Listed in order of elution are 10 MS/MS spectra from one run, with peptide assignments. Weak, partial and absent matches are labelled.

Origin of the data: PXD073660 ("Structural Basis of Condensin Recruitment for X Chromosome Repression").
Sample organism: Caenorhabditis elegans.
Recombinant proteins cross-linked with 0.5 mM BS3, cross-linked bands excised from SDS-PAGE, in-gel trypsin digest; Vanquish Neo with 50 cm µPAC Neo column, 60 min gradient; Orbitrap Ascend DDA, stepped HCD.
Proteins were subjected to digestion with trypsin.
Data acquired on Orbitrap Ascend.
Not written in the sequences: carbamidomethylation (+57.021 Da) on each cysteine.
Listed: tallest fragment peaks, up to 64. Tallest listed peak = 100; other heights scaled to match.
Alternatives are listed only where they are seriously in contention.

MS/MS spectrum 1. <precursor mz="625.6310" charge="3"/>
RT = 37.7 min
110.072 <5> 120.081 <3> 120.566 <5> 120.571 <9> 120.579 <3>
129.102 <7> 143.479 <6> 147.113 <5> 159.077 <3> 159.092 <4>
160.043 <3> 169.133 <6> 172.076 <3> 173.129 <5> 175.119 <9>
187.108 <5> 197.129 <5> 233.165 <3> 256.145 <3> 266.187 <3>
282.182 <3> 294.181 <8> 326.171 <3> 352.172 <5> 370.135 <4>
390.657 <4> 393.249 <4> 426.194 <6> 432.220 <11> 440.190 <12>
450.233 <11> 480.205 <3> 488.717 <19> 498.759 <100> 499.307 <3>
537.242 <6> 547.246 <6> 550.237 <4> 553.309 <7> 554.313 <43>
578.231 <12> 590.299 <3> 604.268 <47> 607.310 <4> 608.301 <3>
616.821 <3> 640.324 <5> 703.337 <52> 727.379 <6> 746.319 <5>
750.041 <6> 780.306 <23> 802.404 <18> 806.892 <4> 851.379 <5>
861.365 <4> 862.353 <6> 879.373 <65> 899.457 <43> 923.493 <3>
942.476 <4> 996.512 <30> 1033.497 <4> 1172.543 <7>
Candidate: no confident match

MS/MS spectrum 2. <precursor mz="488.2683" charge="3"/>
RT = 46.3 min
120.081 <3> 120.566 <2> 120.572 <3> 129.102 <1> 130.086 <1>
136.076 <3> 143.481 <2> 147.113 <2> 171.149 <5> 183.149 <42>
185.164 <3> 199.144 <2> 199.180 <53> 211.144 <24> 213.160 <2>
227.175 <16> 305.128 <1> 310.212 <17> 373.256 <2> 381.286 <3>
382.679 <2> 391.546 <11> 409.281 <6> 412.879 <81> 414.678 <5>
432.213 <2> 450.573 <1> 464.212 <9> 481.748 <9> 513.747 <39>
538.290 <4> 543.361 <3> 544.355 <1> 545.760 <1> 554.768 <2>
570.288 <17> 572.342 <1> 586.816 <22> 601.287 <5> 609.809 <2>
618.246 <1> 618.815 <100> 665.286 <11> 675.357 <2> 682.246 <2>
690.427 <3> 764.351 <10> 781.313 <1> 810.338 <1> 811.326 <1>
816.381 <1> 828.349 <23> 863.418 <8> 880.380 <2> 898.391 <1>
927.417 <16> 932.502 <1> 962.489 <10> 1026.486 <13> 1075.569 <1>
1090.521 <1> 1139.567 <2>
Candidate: no peptide assigned

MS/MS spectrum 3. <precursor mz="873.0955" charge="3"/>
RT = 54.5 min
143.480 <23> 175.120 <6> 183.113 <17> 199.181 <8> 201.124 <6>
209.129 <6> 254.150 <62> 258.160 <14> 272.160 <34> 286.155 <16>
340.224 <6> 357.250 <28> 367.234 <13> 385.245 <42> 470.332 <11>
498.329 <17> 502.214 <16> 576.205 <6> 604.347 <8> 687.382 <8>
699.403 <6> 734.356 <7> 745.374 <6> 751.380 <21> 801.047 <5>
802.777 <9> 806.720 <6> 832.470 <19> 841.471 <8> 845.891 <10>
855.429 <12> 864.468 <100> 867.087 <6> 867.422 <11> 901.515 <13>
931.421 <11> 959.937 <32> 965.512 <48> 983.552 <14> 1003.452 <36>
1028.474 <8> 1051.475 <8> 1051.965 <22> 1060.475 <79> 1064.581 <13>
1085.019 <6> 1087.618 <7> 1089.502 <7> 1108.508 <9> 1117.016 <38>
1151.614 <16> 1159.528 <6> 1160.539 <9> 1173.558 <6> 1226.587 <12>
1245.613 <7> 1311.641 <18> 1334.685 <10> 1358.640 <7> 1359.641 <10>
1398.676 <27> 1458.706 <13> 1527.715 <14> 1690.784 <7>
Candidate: unknown

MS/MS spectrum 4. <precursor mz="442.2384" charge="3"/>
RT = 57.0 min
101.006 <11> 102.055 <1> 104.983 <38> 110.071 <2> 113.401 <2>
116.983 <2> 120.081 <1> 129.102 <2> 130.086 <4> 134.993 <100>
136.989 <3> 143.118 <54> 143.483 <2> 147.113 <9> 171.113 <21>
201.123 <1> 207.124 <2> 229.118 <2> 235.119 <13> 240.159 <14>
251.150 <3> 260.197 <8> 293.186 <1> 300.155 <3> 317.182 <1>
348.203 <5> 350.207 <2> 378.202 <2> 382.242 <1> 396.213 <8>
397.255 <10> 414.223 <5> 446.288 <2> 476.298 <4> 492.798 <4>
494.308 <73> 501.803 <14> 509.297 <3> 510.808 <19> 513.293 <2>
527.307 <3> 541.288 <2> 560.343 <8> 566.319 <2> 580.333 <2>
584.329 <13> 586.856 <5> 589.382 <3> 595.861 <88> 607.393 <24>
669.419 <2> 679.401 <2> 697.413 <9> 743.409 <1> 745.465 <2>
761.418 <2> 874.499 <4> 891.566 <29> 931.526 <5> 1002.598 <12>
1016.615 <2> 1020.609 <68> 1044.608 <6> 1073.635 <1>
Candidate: no confident match

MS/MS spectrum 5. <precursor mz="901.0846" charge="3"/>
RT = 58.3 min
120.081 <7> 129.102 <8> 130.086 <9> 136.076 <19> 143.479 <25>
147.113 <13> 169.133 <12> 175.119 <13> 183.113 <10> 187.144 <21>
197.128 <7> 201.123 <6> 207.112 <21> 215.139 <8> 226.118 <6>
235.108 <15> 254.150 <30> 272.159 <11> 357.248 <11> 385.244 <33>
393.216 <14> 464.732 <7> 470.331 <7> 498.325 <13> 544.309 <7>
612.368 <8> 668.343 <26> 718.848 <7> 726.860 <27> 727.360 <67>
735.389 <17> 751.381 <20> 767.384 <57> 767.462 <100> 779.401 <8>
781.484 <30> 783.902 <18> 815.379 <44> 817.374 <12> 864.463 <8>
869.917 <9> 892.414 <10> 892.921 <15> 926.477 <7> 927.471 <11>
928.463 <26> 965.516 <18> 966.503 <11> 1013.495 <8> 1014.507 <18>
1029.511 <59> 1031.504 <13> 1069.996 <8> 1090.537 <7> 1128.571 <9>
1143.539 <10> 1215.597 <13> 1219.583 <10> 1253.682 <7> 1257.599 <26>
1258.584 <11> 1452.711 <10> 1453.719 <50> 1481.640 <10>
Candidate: no peptide assigned

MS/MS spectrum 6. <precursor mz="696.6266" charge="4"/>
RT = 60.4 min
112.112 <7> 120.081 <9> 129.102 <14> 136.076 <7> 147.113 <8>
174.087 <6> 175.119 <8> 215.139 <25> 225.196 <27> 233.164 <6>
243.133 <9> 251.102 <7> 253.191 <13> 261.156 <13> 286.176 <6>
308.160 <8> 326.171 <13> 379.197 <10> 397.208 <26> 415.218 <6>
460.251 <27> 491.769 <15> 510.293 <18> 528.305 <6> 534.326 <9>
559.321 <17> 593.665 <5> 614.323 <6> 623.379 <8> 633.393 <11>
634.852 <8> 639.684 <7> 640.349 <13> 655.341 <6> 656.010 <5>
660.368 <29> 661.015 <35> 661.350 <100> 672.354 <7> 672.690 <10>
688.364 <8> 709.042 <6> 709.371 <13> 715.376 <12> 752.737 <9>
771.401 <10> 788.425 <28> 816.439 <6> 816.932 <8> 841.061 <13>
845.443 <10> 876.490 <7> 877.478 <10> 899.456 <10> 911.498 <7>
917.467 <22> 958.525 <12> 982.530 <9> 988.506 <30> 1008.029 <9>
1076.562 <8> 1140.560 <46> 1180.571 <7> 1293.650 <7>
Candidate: unidentified

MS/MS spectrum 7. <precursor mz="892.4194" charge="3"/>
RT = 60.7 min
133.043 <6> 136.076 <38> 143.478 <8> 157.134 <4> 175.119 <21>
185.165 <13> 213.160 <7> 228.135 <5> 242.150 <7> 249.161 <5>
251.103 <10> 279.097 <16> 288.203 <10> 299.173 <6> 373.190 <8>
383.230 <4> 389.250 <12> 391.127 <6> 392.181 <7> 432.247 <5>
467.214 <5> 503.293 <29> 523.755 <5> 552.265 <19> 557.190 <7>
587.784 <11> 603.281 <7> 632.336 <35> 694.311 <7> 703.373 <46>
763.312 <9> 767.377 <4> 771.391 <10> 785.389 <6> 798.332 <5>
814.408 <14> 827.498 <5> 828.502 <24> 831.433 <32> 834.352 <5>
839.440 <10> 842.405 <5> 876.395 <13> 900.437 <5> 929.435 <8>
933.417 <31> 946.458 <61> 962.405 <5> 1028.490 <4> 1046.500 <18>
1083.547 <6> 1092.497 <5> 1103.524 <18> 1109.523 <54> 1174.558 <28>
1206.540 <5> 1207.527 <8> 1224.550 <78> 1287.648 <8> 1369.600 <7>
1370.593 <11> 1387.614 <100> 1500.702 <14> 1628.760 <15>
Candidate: no peptide assigned
Seems to contain ions of: VLCTECIGIGAIYDYDQAENTLR (3+), giving 175.12 is y(1)+; 213.16 is b(2)+; 288.20 is y(2)+; 373.19 is b(3)+; 389.25 is y(3)+; 503.29 is y(4)+; 603.28 is b(5)+; 632.34 is y(5)+; 703.37 is y(6)+; 763.31 is b(6)+; 831.43 is y(7)+; 876.40 is b(7)+; 933.42 is b(8)+; 946.46 is y(8)+; 1046.50 is b(9)+; 1103.52 is b(10)+; 1109.52 is y(9)+; 1174.56 is b(11)+; 1224.55 is y(10)+; 1287.65 is b(12)+; 1387.61 is y(11)+; 1500.70 is y(12)+; 1628.76 is y(14)+

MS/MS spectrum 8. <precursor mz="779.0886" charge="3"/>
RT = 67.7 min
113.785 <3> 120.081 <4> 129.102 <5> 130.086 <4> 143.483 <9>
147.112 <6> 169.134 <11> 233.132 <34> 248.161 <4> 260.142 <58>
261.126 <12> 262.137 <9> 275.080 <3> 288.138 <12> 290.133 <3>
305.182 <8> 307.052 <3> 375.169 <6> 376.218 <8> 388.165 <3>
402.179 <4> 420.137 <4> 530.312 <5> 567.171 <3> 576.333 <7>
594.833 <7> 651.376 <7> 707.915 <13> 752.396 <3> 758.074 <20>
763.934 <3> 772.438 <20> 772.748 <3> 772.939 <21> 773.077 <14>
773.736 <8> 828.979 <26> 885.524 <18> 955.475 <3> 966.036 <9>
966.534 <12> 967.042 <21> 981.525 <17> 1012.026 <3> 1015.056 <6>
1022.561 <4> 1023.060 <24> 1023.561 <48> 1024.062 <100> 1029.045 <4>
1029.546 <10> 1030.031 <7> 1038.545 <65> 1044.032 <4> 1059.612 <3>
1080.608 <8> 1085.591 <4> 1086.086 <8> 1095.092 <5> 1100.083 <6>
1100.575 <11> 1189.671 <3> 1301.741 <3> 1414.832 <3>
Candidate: unknown

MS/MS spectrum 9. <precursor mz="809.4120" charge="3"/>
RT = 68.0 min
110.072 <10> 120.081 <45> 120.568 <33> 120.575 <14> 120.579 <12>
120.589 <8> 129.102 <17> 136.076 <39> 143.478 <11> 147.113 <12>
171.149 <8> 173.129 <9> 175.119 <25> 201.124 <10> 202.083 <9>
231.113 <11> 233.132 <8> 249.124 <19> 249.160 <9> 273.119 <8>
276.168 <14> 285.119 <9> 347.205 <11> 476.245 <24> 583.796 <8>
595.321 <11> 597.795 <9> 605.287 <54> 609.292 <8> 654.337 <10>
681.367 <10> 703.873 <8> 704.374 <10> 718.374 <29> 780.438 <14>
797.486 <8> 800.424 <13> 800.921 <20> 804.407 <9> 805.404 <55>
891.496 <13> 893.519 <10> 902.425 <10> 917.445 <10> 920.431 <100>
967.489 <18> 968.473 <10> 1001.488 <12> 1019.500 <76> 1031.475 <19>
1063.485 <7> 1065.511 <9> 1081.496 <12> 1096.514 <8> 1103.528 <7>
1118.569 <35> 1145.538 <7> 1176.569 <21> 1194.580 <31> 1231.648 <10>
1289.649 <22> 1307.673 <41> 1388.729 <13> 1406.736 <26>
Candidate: no confident match

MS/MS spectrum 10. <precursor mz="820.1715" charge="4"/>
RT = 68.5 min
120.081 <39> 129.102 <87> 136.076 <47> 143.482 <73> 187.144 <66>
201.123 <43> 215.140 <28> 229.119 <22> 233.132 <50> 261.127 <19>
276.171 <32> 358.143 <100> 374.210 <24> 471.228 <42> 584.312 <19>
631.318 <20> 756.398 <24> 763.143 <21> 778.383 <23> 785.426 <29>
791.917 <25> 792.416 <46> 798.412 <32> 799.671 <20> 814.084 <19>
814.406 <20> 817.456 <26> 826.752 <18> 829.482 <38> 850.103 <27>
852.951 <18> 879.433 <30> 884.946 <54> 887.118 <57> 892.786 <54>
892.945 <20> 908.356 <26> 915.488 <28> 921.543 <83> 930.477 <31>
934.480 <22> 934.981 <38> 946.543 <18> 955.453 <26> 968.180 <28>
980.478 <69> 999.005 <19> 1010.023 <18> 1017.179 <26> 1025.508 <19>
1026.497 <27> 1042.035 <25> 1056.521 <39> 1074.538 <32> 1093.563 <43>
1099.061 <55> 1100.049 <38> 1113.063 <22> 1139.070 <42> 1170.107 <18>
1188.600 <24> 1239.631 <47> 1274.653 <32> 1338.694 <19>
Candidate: not identified